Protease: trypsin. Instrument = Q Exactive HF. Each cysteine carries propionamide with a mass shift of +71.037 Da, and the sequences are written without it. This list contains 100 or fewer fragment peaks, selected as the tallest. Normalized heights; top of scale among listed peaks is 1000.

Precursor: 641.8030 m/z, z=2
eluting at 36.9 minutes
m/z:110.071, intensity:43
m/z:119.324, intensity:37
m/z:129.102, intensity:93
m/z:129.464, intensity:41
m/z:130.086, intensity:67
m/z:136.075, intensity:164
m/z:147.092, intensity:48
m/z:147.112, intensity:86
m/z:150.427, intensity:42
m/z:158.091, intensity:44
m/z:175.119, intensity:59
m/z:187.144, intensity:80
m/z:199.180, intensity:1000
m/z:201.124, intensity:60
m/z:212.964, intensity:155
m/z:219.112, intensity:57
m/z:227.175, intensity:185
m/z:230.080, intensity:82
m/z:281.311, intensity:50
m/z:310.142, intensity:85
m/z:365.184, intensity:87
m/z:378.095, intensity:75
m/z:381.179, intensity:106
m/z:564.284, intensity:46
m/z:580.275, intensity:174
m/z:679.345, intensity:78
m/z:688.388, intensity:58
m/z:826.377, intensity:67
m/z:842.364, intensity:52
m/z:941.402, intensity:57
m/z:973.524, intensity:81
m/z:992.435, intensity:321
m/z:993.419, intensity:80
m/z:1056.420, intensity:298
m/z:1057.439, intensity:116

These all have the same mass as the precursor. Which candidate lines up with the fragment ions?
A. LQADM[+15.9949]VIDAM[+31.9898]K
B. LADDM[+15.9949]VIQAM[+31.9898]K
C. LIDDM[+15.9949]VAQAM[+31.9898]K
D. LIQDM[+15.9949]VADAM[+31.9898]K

Best fit: C
The number of matched b and y ions is 3 for A, 3 for B, 9 for C and 5 for D.

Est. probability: 0.90
Peak labels: 199.180 is a2, 992.435 is y9-CH4SO, 1056.420 is y9, 227.175 is b2, 580.275 is y5, 381.179 is y3, 129.102 is y1-H2O, 147.112 is y1, 310.142 is y2, 679.345 is y6, 378.095 is int. DDM[+15.9949], 826.377 is y7, 130.086 is y1-NH3, 941.402 is y8